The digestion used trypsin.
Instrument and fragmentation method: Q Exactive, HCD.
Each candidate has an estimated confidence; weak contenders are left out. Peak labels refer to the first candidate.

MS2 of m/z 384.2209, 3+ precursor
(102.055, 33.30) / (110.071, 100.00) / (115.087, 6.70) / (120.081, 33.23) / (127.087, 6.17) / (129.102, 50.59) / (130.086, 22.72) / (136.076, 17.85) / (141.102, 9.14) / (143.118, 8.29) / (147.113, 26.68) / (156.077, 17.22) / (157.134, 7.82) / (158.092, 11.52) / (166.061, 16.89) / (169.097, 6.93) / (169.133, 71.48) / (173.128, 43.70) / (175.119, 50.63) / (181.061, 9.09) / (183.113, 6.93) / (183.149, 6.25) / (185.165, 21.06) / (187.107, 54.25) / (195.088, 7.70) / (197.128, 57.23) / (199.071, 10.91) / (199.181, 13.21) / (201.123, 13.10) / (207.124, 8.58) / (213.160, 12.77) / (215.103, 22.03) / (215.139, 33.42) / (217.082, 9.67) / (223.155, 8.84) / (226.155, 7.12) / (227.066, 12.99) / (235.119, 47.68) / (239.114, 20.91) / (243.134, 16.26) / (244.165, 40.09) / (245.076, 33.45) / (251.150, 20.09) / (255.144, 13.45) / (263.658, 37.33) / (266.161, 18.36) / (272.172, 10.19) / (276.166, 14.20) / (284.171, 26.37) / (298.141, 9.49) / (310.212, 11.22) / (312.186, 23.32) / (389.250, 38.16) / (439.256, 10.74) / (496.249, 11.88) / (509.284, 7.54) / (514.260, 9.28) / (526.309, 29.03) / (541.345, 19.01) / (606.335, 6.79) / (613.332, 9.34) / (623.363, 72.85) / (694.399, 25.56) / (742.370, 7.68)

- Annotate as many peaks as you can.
  y1 (147.11), y2 (284.17), y4 (514.26), y5 (613.33), y6 (742.37), b2 (197.13), y1-H2O (129.10), y1-NH3 (130.09), y2-H2O (266.16), y4-H2O (496.25), a2 (169.13), internal PVI (310.21), internal PVIE (439.26), immonium E (102.06), immonium H (110.07)

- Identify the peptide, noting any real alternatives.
  VPVIEVETHK - firm

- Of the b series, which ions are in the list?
  b2.

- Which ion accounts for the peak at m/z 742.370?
  That peak, m/z 742.370, is y6: the last 6 residues (EVETHK), charge 1+.

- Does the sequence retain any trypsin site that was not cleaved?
  Zero missed sites.

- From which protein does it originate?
  Dynein heavy chain, cytoplasmic (Dhc64C, P37276), residues 2537 to 2546.